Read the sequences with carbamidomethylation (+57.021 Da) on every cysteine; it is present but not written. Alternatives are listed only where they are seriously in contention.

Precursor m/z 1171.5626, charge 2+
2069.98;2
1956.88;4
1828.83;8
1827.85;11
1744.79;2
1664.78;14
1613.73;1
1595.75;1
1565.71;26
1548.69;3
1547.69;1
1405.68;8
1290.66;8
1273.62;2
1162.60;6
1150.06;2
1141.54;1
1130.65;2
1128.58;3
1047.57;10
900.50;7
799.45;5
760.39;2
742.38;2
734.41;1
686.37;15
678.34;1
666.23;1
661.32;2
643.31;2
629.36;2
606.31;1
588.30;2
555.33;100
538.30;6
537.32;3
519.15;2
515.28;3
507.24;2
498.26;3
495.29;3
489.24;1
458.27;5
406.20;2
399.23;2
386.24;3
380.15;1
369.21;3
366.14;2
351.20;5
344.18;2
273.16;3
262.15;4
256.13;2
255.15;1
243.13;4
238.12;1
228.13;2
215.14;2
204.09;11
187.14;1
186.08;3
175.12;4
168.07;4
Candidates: {"(+43.01)-KTLEYVCDQDFTLMPPVSR": "75%", "K(+43.01)TLEYVCDQDFTLMPPVSR": "15%"}
Same sequence; the site is what is uncertain.
Taxon: Dreissena polymorpha; Measured neutral mass: 2341.111 Da
Peak labels for the first candidate: y1 at 175.12; TL-CO internal at 187.14; TL internal at 215.14; LE internal at 243.13; b2-H2O at 255.15; b2-NH3 at 256.13; y2 at 262.15; b2 at 273.16; TLE internal at 344.18; b3-NH3 at 369.21; b3 at 386.24; LEY internal at 406.20; y4 at 458.27; b4-NH3 at 498.26; TLEY internal at 507.24; b4 at 515.28; CDQD internal at 519.15; y5-H2O at 537.32; y5-NH3 at 538.30; y5 at 555.33; b5-NH3 at 661.32; b5 at 678.34; y6 at 686.37; b6-NH3 at 760.39; y7 at 799.45; y8 at 900.50; y9 at 1047.57; y10 at 1162.60; y11-NH3 at 1273.62; y11 at 1290.66; y12 at 1405.68; y13-H2O at 1547.69; y13-NH3 at 1548.69; y13 at 1565.71; y14 at 1664.78; y15 at 1827.85; y16 at 1956.88; y17 at 2069.98

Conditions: Sampled organism(s): Dreissena polymorpha. The protease here was trypsin. Instrument: Q Exactive HF.